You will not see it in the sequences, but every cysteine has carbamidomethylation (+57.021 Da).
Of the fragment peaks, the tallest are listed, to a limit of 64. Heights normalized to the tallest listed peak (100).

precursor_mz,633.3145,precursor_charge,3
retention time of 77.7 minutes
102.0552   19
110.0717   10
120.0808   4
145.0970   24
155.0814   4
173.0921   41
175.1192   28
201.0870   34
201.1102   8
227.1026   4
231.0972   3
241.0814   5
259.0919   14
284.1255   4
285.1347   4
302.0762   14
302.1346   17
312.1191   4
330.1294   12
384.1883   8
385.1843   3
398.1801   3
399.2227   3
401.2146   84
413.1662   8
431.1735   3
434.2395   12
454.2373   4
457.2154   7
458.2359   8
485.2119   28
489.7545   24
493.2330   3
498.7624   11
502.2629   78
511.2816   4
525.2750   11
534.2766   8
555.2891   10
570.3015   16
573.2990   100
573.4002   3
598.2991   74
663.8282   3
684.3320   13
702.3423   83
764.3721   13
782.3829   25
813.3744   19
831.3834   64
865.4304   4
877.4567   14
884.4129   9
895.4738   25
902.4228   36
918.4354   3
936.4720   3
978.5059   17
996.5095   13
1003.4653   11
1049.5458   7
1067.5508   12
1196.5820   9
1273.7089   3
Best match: AEFHLPSITAEEATPER (0.99)
Mods: none
Chemical formula: C83H128N22O29
Calculated mass: 1896.9218 Da
Matched intensity: 90%
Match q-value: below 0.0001
What each peak is: 175.1192 -> y1 +R, 401.2146 -> y3 +PE, 201.1102 -> y3 2+, 502.2629 -> y4 +T, 573.2990 -> y5 +A, 702.3423 -> y6 +E, 831.3834 -> y7 +E, 902.4228 -> y8 +A, 1003.4653 -> y9 +T, 201.0870 -> b2 +AE, 485.2119 -> b4 +FH, 598.2991 -> b5 +L, 782.3829 -> b7 +PS, 895.4738 -> b8 +I, 996.5095 -> b9 +T, 498.7624 -> b9 2+, 1067.5508 -> b10 +A, 534.2766 -> b10 2+, 1196.5820 -> b11 +E, 384.1883 -> y3-NH3, 555.2891 -> y5-H2O, 684.3320 -> y6-H2O, 813.3744 -> y7-H2O, 884.4129 -> y8-H2O, 493.2330 -> y9-H2O 2+, 764.3721 -> b7-H2O, 877.4567 -> b8-H2O, 978.5059 -> b9-H2O, 489.7545 -> b9-H2O 2+, 1049.5458 -> b10-H2O, 525.2750 -> b10-H2O 2+, 173.0921 -> a2, 570.3015 -> a5, 227.1026 -> internal PE, 231.0972 -> internal EE-CO, 241.0814 -> internal EE-H2O, 259.0919 -> internal EE, 284.1255 -> internal TAE-H2O, 285.1347 -> internal FH, 302.1346 -> internal TAE, 312.1191 -> internal AEE-H2O, 330.1294 -> internal AEE, 399.2227 -> internal PSIT, 102.0552 -> E immonium, 110.0717 -> H immonium, 120.0808 -> F immonium

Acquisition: Organism(s): Arabidopsis thaliana. Sample details: strain: Columbia-0; genotype: wild type. The peptides result from digestion with trypsin. MS instrument: Q Exactive HF | fragmentation: HCD.